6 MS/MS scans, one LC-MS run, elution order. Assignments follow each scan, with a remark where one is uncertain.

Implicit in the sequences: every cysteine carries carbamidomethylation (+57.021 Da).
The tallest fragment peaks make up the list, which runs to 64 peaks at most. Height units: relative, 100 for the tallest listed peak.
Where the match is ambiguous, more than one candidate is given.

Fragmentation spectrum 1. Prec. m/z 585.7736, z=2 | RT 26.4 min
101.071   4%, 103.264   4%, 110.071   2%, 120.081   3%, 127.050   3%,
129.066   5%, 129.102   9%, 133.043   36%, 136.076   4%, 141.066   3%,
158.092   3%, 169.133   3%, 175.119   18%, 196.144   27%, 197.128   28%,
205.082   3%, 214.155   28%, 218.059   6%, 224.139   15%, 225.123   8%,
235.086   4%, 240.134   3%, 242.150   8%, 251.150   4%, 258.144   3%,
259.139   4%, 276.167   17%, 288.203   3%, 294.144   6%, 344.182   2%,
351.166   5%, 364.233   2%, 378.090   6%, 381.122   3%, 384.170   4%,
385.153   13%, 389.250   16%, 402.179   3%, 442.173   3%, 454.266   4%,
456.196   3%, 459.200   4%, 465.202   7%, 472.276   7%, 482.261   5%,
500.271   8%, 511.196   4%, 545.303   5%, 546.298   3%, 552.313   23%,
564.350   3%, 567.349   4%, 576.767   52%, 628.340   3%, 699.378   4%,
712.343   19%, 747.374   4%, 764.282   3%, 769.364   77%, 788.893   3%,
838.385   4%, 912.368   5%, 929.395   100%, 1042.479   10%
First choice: QLCGCYLTR
Reliability: secure, 99%
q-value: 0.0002
Assignments: a1+ at 101.071; immonium C(cam) at 133.043; immonium Y at 136.076; y1-NH3+ at 158.092; y1+ at 175.119; a2+ at 214.155; int CG at 218.059; b2-H2O+ at 224.139; b2-NH3+ at 225.123; b2+ at 242.150; y2-NH3+ at 259.139; y2+ at 276.167; int CGC at 378.090; int GCY at 381.122; b3-H2O+ at 384.170; b3-NH3+ at 385.153; y3+ at 389.250; b3+ at 402.179; b4-NH3+ at 442.173; y7-H2O++ at 456.196; b4+ at 459.200; y7++ at 465.202; y4+ at 552.313; prec-H2O++ at 576.767; y5+ at 712.343; b6-H2O+ at 764.282; y6+ at 769.364; y7-NH3+ at 912.368; y7+ at 929.395; y8+ at 1042.479

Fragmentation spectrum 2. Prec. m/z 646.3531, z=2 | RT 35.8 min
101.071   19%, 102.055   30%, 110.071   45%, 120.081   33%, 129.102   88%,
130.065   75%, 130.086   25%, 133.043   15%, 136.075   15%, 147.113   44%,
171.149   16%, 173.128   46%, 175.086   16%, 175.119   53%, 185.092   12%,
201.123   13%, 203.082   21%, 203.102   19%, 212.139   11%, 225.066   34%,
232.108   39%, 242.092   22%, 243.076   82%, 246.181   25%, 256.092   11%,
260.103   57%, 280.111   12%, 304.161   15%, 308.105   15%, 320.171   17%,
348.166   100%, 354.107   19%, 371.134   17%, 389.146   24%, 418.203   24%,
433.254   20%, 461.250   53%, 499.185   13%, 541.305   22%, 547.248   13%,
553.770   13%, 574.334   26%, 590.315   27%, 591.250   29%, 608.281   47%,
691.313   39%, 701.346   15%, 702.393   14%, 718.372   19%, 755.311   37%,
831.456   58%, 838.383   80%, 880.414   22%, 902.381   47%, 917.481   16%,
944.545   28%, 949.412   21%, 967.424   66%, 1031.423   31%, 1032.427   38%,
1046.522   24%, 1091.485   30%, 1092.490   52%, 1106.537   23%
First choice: KFQGLQQTVDK
Reliability: uncertain, 55%
Assignments: immonium Q at 101.071; immonium F at 120.081; y1-H2O+ at 129.102; y1-NH3+ at 130.086; y1+ at 147.113; a4+ at 433.254; b4+ at 461.250; b5+ at 574.334; y5+ at 590.315; y6-NH3+ at 701.346; b6+ at 702.393; y6+ at 718.372; y7+ at 831.456

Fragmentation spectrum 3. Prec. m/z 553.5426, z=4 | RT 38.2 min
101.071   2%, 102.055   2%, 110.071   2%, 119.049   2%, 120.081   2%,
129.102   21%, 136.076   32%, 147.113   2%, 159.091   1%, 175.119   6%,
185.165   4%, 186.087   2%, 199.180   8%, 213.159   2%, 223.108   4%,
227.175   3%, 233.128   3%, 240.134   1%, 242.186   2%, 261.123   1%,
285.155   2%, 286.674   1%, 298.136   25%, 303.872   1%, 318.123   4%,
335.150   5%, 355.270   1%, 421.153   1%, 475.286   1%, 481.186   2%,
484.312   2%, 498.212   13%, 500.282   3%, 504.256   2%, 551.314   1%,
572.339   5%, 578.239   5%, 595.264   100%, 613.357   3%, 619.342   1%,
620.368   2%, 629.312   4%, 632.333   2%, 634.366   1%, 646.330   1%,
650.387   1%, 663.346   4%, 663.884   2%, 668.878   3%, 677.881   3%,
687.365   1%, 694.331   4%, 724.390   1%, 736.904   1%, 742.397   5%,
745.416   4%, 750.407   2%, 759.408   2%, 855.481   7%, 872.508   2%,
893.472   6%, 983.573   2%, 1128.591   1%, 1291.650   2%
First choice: LLKEEELKQGVSYVPYCR
Reliability: secure, 99%
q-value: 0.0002
Assignments: immonium Q at 101.071; immonium E at 102.055; immonium Y at 136.076; y1+ at 175.119; int QG at 186.087; a2+ at 199.180; b2+ at 227.175; int PY-CO at 233.128; int LK at 242.186; int PY at 261.123; int QGV at 285.155; y4++ at 298.136; y2-NH3+ at 318.123; y2+ at 335.150; b3+ at 355.270; int PYC at 421.153; y3-NH3+ at 481.186; b4+ at 484.312; y3+ at 498.212; y4-NH3+ at 578.239; y4+ at 595.264; b5+ at 613.357; b11++ at 634.366; b12-H2O++ at 668.878; b12++ at 677.881; y5+ at 694.331; b6-H2O+ at 724.390; b6+ at 742.397; b13-H2O++ at 750.407; b13++ at 759.408; b7+ at 855.481; b8+ at 983.573

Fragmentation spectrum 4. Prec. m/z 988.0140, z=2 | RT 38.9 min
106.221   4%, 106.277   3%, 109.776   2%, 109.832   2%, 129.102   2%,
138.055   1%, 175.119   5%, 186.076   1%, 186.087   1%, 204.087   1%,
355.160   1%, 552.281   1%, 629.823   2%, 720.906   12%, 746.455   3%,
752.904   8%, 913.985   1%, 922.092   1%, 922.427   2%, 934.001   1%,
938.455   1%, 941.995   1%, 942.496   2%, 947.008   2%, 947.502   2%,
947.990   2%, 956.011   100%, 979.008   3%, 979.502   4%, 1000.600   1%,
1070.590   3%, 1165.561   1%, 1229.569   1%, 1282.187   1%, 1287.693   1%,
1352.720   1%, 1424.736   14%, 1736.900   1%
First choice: ANIGDAQAM[Oxidation]GQRPITFLR
Reliability: uncertain, 60%
Assignments: y1+ at 175.119; b2+ at 186.087; y13-CH4SO++ at 720.906; y6+ at 746.455; y13++ at 752.904; prec-CH4SO++ at 956.011; prec-H2O++ at 979.008; prec-NH3++ at 979.502; b12+ at 1229.569; y11-H2O+ at 1287.693; b17-CH4SO+ at 1736.900

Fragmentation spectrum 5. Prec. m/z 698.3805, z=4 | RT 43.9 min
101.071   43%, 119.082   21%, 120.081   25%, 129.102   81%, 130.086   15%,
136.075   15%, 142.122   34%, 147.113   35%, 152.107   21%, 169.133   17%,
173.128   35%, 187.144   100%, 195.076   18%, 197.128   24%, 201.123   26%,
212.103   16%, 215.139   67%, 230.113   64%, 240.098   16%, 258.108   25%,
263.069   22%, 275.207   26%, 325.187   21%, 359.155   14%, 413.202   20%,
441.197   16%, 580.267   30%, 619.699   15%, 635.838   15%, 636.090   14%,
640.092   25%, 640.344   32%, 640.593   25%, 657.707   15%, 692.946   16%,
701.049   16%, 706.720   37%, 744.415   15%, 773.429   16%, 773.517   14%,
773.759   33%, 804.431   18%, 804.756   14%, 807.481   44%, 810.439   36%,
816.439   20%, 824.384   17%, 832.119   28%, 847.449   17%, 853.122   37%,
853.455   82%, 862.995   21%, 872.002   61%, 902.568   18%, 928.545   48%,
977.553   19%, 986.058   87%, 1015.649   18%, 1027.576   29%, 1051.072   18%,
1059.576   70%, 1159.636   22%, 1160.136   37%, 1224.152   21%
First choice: unassigned

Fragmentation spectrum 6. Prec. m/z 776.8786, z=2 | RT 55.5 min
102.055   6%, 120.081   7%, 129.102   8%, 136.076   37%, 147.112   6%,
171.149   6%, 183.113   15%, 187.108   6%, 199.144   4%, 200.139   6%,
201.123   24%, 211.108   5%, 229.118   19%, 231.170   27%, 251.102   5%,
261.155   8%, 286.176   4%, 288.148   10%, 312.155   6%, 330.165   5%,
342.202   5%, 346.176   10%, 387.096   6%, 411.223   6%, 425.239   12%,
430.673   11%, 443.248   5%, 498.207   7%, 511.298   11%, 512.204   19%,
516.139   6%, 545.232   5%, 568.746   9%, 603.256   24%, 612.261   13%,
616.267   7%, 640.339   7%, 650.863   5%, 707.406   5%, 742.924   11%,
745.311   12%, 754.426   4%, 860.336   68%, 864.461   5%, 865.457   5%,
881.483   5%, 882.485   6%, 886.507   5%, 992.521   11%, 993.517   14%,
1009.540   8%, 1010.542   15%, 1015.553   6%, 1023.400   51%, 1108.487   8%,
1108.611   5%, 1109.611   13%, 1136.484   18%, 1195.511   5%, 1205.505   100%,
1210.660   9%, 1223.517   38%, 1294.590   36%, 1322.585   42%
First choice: unassigned

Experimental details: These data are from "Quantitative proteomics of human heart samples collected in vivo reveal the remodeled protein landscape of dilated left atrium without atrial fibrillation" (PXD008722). The analysed material came from Homo sapiens. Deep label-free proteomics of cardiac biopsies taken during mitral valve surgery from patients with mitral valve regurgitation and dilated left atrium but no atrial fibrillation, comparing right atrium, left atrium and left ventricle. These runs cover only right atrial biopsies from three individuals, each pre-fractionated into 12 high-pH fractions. The sample: material: right atrium biopsy; clinical group: mitral valve regurgitation; fraction: 1. enzyme=trypsin. Note that the data were acquired on Q Exactive with HCD fragmentation.